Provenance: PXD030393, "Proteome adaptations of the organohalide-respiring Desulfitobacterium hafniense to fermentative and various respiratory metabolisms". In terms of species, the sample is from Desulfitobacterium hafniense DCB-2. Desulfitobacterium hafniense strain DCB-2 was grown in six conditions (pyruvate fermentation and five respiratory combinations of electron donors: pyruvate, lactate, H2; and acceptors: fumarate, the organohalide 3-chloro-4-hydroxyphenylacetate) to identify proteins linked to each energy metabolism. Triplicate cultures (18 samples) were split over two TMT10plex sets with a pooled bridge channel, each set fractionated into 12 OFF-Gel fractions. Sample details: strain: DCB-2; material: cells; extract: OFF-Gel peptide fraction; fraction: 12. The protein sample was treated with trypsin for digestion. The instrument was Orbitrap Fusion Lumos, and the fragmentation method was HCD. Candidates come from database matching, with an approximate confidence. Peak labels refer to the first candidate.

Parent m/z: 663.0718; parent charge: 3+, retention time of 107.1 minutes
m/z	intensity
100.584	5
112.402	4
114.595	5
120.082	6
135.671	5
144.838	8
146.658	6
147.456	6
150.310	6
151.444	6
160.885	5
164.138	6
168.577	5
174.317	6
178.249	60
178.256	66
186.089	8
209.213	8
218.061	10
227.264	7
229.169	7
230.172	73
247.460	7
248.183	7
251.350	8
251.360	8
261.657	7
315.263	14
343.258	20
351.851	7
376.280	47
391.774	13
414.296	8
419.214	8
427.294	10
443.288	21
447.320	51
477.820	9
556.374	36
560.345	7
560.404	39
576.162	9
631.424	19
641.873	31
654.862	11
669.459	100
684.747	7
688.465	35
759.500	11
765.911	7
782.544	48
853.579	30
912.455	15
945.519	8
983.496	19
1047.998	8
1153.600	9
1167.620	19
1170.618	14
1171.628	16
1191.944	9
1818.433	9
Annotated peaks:
669.459  b4
230.172  whole tag
447.320  y2
782.544  b5
376.280  y1
560.404  y3
556.374  b3
688.465  y5
853.579  b6
443.288  b2
759.500  y6
218.061  internal GC(+57.02)
186.089  internal GAG
Sequence: (+229.16)-NVLLLATGC(+57.02)GAGALAK(+229.16) - secure, 99%
PTMs: a TMT 6/10/11-plex tag on the N-terminus, carbamidomethylation on C9 and a TMT 6/10/11-plex tag on K16; Chemical formula: C82[13C]8H157N21[15N]2O24S; Theoretical neutral mass: 1986.1702 Da; Error: +11.8 ppm; Explained intensity: 47%; Neutral mass: 1986.194 Da